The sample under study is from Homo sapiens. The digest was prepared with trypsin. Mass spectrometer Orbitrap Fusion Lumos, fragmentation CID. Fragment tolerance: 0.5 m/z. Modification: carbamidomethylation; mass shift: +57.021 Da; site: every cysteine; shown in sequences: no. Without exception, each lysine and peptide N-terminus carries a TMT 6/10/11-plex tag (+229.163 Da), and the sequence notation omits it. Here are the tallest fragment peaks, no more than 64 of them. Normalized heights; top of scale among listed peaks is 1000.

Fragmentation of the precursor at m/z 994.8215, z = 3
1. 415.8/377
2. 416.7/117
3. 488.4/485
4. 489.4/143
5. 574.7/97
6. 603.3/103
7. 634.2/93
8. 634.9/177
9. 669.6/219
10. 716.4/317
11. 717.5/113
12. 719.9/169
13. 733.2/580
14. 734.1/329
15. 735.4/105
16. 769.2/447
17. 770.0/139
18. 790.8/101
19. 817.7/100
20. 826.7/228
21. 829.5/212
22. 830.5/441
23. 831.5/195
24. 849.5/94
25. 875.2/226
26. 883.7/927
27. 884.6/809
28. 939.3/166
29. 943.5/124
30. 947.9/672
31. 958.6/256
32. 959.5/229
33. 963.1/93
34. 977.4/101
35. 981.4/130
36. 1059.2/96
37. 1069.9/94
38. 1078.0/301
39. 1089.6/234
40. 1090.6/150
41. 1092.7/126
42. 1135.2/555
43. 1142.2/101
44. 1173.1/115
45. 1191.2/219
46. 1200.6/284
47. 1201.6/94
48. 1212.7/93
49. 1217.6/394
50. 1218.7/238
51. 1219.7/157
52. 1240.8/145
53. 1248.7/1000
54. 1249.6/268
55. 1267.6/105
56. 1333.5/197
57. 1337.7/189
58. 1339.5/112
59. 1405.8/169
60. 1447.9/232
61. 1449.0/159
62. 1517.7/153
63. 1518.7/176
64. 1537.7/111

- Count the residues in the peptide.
  It contains 23 residues.

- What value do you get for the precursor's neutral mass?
  2981.443 Da, where the mass equals 3 times (m/z − 1.00728).

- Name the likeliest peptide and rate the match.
  SRELDECFAQANDQMEILDSLIR
Estimated confidence: 99%
Close rivals: -

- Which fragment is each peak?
  488.4 = y4; 603.3 = y5 +D; 716.4 = y6 +L; 829.5 = y7 +I; 958.6 = y8 +E; 1089.6 = y9 +M; 1217.6 = y10 +Q; 1517.7 = y13 +AND; 1191.2 = y20++; 1333.5 = y22++ +RE; 830.5 = b5; 415.8 = b5++; 1337.7 = b9; 669.6 = b9++; 733.2 = b10++ +Q; 769.2 = b11++ +A; 883.7 = b13++ +ND; 947.9 = b14++ +Q; 1078.0 = b16++ +ME; 1518.7 = b11-H2O; 489.4 = y4 M+1; 717.5 = y6 M+1; 831.5 = b5 M+1; 1090.6 = y9 M+1; 1218.7 = y10 M+1